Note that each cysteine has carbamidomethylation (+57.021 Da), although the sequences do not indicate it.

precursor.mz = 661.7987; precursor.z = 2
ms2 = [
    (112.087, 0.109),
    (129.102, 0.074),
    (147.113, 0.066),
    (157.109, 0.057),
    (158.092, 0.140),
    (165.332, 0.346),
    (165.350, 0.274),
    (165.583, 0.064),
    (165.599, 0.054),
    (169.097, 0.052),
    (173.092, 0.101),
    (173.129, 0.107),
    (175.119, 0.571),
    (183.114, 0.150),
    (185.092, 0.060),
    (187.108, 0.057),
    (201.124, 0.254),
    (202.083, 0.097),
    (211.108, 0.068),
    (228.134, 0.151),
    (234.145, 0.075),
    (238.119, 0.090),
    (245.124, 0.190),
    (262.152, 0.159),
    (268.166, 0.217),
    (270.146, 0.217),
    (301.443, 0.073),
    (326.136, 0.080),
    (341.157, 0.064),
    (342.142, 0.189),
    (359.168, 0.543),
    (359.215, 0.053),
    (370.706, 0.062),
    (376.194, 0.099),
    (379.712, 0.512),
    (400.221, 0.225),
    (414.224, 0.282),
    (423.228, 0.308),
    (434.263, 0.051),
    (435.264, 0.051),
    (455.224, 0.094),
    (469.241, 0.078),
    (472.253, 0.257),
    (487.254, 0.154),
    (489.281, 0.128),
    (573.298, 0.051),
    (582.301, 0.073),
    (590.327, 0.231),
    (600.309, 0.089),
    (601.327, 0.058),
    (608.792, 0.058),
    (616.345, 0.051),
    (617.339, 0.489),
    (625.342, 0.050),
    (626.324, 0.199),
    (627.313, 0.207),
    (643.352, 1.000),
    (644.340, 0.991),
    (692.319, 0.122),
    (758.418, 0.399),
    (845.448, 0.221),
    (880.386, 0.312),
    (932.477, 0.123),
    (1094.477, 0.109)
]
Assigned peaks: 147.113 y1 +K; 234.145 y2 +S; 692.319 y7; 880.386 y9 +GM; 1094.477 y11 +DV; 129.102 y1-18; 211.108 b2-18; 326.136 b3-18; 201.124 a2
Top hit: EVDVGMAQGDSSK
Assignment confidence: favoured
Alternative assignments: none

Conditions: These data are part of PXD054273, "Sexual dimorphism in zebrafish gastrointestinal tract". Sample source (organism): Danio rerio. Sample conditions: material: gastrointestinal tract. Proteins were proteolysed with trypsin. How were the spectra acquired? On Q Exactive HF, using HCD.